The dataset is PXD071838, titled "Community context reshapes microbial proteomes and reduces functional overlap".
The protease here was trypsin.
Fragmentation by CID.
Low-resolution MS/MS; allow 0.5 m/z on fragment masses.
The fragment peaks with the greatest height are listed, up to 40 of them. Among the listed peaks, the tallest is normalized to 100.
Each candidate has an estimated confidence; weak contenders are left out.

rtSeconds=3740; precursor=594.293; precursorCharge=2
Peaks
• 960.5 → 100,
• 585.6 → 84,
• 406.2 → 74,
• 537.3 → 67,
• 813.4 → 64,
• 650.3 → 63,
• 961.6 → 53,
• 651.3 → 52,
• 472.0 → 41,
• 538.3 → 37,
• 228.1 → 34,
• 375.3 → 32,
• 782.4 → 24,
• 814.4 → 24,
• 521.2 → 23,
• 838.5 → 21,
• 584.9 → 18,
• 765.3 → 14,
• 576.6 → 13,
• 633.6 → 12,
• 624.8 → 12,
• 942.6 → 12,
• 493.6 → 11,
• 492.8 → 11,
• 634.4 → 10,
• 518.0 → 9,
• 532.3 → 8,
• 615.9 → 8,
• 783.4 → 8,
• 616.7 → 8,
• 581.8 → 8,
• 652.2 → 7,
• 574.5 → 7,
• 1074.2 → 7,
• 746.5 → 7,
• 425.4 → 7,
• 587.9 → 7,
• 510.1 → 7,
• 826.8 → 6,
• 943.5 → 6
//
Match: INFYIMN[+0.9840]GSK (prob. 95%)
Modified residues: deamidation on N7
Matched intensity: 64%
Cleavages seen: 5 of 9
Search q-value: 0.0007
Organism: Butyrivibrio fibrisolvens
Precursor neutral mass: 1186.571 Da
Stretches of unproven order: I1-N2, N7-K10
Labelled peaks:
228.1 b2
375.3 b3
406.2 y4
521.2 b4-NH3
537.3 y5
585.6 precursor-H2O(2+)
650.3 y6
782.4 b6
783.4 b6+i
813.4 y7
814.4 y7+i
960.5 y8
961.6 y8+i